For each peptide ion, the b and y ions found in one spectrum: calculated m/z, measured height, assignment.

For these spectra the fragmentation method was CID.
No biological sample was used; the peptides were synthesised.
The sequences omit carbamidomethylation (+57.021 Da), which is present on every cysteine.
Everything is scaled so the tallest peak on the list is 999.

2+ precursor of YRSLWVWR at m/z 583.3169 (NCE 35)
175.119	150	y_1
260.648	30	b_4++
320.172	190	b_2
353.687	10	b_5++
361.198	150	y_2
407.204	50	b_3
460.267	190	y_3
496.261	50	b_7++
501.785	110	y_7++
520.288	70	b_4
646.346	370	y_4
706.367	250	b_5
759.430	260	y_5
805.436	739	b_6
846.462	999	y_6
991.515	470	b_7

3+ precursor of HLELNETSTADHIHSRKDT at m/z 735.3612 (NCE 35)
235.092	10	y_2
251.150	390	b_2
363.187	979	y_3
368.685	20	b_6++
380.193	90	b_3
419.209	40	b_7++
493.277	120	b_4
497.265	20	y_8++
513.249	20	b_9++
554.778	10	y_9++
590.297	180	y_10++
606.321	20	y_5
607.320	220	b_5
640.821	30	y_11++
674.810	450	b_12++
684.337	140	y_12++
799.882	450	b_14++
837.410	30	b_7
843.398	110	b_15++
856.464	50	y_7
912.945	170	y_16++
921.448	160	b_16++
924.442	20	b_8
977.467	999	y_17++
985.496	30	b_17++
1025.490	330	b_9
1034.009	480	y_18++
1043.009	10	b_18++
1096.527	30	b_10
1108.549	20	y_9
1211.554	60	b_11
1280.634	10	y_11
1348.613	30	b_12
1367.666	10	y_12
1461.697	20	b_13

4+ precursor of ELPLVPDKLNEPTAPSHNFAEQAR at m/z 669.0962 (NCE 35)
475.901	43	y_13+++
552.339	29	b_5
578.778	29	y_10++
624.845	29	b_11++
708.015	999	y_19+++
713.347	145	y_13++
741.038	130	y_20+++
778.733	29	y_21+++
811.084	246	y_22+++

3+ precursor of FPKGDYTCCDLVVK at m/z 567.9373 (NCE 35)
173.128	20	y_3++
245.128	40	b_2
246.181	150	y_2
345.250	90	y_3
354.671	40	b_6++
367.199	110	y_6++
373.223	60	b_3
405.195	260	b_7++
447.215	500	y_7++
458.334	100	y_4
485.210	380	b_8++
497.738	260	y_8++
545.272	80	b_5
573.361	120	y_5
579.270	30	y_9++
622.739	130	b_10++
636.784	20	y_10++
665.294	40	y_11++
679.281	130	b_11++
708.335	350	b_6
729.342	549	y_12++
733.391	999	y_6
778.350	999	b_13++
809.383	290	b_7
893.422	579	y_7
969.413	70	b_8
994.470	30	y_8

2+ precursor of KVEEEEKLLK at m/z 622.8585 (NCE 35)
228.171	260	b_2
260.197	280	y_2
315.713	80	y_5++
357.213	340	b_3
372.674	90	b_6++
373.281	200	y_3
380.234	30	y_6++
436.722	20	b_7++
444.755	150	y_7++
486.256	110	b_4
493.264	230	b_8++
501.376	609	y_4
509.277	500	y_8++
549.806	559	b_9++
558.811	999	y_9++
615.298	470	b_5
630.419	130	y_5
744.341	320	b_6
759.461	260	y_6
872.436	270	b_7
888.504	390	y_7
985.520	360	b_8
1017.546	709	y_8
1098.604	659	b_9
1116.615	539	y_9

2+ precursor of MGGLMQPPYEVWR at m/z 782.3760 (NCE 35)
246.091	10	b_3
359.175	40	b_4
361.198	30	y_2
460.267	20	y_3
490.215	70	b_5
589.309	20	y_4
603.292	20	y_9++
618.274	360	b_6
715.327	20	b_7
716.856	20	y_12++
849.425	30	y_6
946.478	999	y_7
975.443	10	b_9
1074.537	130	y_8
1104.485	20	b_10
1203.554	20	b_11
1205.577	70	y_9
1389.633	10	b_12

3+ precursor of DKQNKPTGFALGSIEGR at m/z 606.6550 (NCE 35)
232.140	60	y_2
243.619	20	b_4++
244.129	40	b_2
307.666	10	b_5++
356.193	20	b_6++
361.183	220	y_3
366.206	40	y_7++
372.188	60	b_3
401.725	20	y_8++
406.717	30	b_7++
435.227	50	b_8++
474.267	160	y_4
475.259	90	y_9++
486.231	60	b_4
503.769	10	y_10++
508.762	300	b_9++
544.280	410	b_10++
554.293	20	y_11++
561.299	320	y_5
600.822	160	b_11++
614.326	110	b_5
618.321	999	y_6
629.333	320	b_12++
666.867	50	y_13++
672.849	100	b_13++
711.378	40	b_6
723.889	80	y_14++
729.391	270	b_14++
731.405	390	y_7
787.918	250	y_15++
793.912	180	b_15++
802.442	160	y_8
812.426	40	b_7
822.423	30	b_16++
851.965	20	y_16++
869.448	110	b_8
949.510	30	y_9
1006.532	20	y_10
1016.516	50	b_9
1087.553	40	b_10

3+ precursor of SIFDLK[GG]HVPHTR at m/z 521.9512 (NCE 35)
201.123	70	b_2
255.643	30	y_4++
305.177	10	y_5++
348.192	10	b_3
373.706	30	y_6++
413.226	30	y_3
463.219	20	b_4
478.253	30	b_7++
494.775	60	y_7++
510.278	400	y_4
551.317	130	y_8++
608.831	140	y_9++
609.347	110	y_5
644.844	20	b_10++
682.365	999	y_10++
746.406	20	y_6

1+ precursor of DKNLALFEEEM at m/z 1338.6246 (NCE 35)
471.256	30	b_4
537.186	10	y_4
542.293	100	b_5
655.377	290	b_6
684.255	40	y_5
797.339	70	y_6
802.446	400	b_7
868.376	70	y_7
931.488	390	b_8
981.460	50	y_8
1060.531	569	b_9
1095.503	50	y_9
1189.573	999	b_10
1223.598	390	y_10

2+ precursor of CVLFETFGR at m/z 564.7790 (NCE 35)
232.140	380	y_2
260.106	350	b_2
373.190	290	b_3
379.209	90	y_3
435.229	20	y_7++
480.257	170	y_4
520.259	110	b_4
609.299	310	y_5
649.301	80	b_5
750.349	40	b_6
756.367	619	y_6
869.452	999	y_7
897.417	30	b_7
954.439	10	b_8